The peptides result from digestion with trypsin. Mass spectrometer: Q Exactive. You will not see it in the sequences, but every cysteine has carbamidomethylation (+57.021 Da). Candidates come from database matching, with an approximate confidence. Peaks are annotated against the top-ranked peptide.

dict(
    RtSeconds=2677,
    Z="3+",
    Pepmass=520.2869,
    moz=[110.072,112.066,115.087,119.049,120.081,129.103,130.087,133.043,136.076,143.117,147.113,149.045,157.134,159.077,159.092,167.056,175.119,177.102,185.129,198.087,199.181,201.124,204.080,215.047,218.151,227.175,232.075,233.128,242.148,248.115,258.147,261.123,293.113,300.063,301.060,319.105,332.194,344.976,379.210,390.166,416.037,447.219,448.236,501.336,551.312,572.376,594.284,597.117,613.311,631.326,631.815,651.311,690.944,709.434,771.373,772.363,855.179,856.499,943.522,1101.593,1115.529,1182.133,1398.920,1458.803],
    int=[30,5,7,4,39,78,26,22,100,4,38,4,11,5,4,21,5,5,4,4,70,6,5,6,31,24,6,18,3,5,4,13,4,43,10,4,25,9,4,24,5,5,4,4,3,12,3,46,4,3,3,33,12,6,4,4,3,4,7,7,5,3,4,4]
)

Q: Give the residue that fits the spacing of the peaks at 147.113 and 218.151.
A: Delta = 71.038; match: alanine (A) (residue mass 71.037).

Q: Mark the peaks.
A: 147.113 [y1] | 218.151 [y2] | 501.336 [y5] | 572.376 [y6] | 709.434 [y7] | 856.499 [y8] | 943.522 [y9] | 1101.593 [y11] | 551.312 [y11 2+] | 631.326 [y12 2+] | 227.175 [b2] | 1115.529 [b11] | 129.103 [y1-H2O] | 130.087 [y1-NH3] | 201.124 [y2-NH3] | 199.181 [a2] | 242.148 [int(AGL)] | 319.105 [int(CGT)] | 379.210 [int(HAGL)] | 110.072 [imm(H)] | 120.081 [imm(F)] | 133.043 [imm(C(cam))]

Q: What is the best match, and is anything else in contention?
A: ILACGTSFHAGLIAK (confidence 99%)
Likely also present: LKPYEIYGFDGGAK, 3+, precursor 519.94. Ions: 332.194 [y4] | 447.219 [y5] | 594.284 [y6] | 651.311 [y7]